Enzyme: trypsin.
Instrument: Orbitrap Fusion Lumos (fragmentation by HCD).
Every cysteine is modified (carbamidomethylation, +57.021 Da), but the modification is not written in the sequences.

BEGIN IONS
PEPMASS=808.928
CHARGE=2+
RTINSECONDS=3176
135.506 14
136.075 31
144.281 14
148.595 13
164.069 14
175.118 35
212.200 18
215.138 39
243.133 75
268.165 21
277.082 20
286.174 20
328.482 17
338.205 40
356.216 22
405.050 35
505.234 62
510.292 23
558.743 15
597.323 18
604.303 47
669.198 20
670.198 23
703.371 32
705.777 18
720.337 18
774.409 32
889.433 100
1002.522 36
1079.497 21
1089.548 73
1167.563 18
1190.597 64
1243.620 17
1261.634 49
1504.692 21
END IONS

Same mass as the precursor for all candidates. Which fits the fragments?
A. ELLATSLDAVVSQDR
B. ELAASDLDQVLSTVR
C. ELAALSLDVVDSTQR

Answer: A

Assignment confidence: 99%
Assigned peaks: y1 +R (175.118), y4 +SQD (505.234), y5 +V (604.303), y6 +V (703.371), y7 +A (774.409), y8 +D (889.433), y9 +L (1002.522), y10 +S (1089.548), y11 +T (1190.597), y12 +A (1261.634), b2 +EL (243.133), b3 +L (356.216), y12-H2O (1243.620), b3-H2O (338.205), b5-H2O (510.292), b6-H2O (597.323), a2 (215.138), int LAT-H2O (268.165), int LAT (286.174)